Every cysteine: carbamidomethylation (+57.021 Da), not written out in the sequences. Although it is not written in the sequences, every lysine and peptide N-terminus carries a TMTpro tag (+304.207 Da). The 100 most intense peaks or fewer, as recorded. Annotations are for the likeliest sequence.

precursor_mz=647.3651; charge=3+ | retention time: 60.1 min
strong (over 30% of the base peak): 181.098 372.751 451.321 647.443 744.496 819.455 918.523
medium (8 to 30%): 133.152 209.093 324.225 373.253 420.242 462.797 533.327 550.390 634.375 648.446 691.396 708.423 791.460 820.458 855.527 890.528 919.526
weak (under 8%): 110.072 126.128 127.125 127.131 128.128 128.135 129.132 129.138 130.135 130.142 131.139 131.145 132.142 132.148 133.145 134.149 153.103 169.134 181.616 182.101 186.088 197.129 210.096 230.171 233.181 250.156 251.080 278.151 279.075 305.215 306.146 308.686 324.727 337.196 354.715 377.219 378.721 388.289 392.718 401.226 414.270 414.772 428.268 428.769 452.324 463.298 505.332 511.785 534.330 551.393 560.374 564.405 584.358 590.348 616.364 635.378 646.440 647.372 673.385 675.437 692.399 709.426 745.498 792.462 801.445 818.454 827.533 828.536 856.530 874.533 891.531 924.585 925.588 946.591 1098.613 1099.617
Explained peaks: 451.321 is y1 +K | 550.390 is y2 +V | 324.225 is y3^2 +P | 744.496 is y4 +P | 372.751 is y4^2 | 511.785 is y6^2 +PT[+79.9663] | 420.242 is b1 +D | 533.327 is b2 +L | 634.375 is b3 +T | 691.396 is b4 +G | 819.455 is b5 +Q | 918.523 is b6 +V | 827.533 is y5-H3PO4 | 414.270 is y5-H3PO4^2 | 924.585 is y6-H3PO4 | 462.797 is y6-H3PO4^2 | 616.364 is b3-H2O | 673.385 is b4-H2O | 801.445 is b5-H2O | 1098.613 is b8-H3PO4 | 505.332 is a2 | 791.460 is a5 | 890.528 is a6 | 169.134 is internal VP-CO | 186.088 is internal GQ | 197.129 is internal VP | 251.080 is internal PT[+79.9663]-CO | 279.075 is internal PT[+79.9663] | 305.215 is intact tag | 126.128 is tag reporter | 127.125 is tag reporter | 127.131 is tag reporter | 128.128 is tag reporter | 128.135 is tag reporter | 129.132 is tag reporter | 129.138 is tag reporter | 130.135 is tag reporter | 130.142 is tag reporter | 131.139 is tag reporter | 131.145 is tag reporter | 132.142 is tag reporter | 132.148 is tag reporter | 133.145 is tag reporter | 133.152 is tag reporter | 134.149 is tag reporter | 324.727 is y3^2 M+1 | 373.253 is y4^2 M+1 | 414.772 is y5-H3PO4^2 M+1 | 452.324 is y1 M+1 | 463.298 is y6-H3PO4^2 M+1 | 534.330 is b2 M+1 | 551.393 is y2 M+1 | 635.378 is b3 M+1 | 692.399 is b4 M+1 | 745.498 is y4 M+1 | 792.462 is a5 M+1 | 820.458 is b5 M+1 | 828.536 is y5-H3PO4 M+1 | 891.531 is a6 M+1 | 919.526 is b6 M+1 | 925.588 is y6-H3PO4 M+1 | 1099.617 is b8-H3PO4 M+1
Possible identities:
#1 DLTGQVPT[+79.9663]PPVK, 0.99
Modified residues: phosphorylation on T8 | Monoisotopic mass: 1939.0677 Da | Precursor error: +3.0 ppm | Backbone bonds with an ion: 10 of 11 | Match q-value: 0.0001 | Protein: Microtubule-associated protein 1B (Map1b, P14873) | Position in protein: 520-531 | Species: Mus musculus

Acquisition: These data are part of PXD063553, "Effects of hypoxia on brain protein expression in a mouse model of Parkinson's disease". Origin (species): Mus musculus. Sample details: strain: C57BL/6J; material: substantia nigra; extract: phosphopeptide enrichment (Fe-NTA); method: TMTpro multiplex, Orbitrap LC-MS/MS; mixed conditions: alpha-synuclein monomer or preformed fibril injection, normoxia (21% oxygen) or hypoxia (11% oxygen). Enzymatic digestion was performed using trypsin. The method of fragmentation was HCD.